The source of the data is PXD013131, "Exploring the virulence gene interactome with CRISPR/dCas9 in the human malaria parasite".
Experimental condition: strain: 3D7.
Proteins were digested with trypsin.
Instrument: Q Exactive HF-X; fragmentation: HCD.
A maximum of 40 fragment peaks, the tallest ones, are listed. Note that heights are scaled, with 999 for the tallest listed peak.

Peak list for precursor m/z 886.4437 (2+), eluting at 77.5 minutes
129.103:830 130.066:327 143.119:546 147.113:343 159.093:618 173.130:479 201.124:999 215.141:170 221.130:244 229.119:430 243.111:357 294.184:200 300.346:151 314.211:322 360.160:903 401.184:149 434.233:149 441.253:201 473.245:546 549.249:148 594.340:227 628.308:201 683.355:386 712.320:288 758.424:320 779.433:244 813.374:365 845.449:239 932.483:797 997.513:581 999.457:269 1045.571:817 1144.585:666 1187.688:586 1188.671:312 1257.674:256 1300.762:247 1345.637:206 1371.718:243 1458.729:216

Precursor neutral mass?
Neutral mass: 1770.873 Da; formula: (m/z − 1.00728) × 2.

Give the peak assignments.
[(147.113, "y1+ +K"), (294.184, "y2+ +F"), (441.253, "y3+ +F"), (683.355, "y5+ +NQ"), (997.513, "y8+ +TNV"), (1144.585, "y9+ +F"), (1257.674, "y10+ +L"), (1371.718, "y11+ +N"), (401.184, "b4+"), (628.308, "b6+ +NL"), (129.103, "y1-H2O+")]

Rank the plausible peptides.
SANQNLFTNVNQFFK - 0.99

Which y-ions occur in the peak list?
y1, y2, y3, y5, y8, y9, y10 and y11.

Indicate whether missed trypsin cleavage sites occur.
Zero missed sites.

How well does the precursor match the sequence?
Calc. m/z 886.4417, error +2.2 ppm.

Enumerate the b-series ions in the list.
b4 and b6.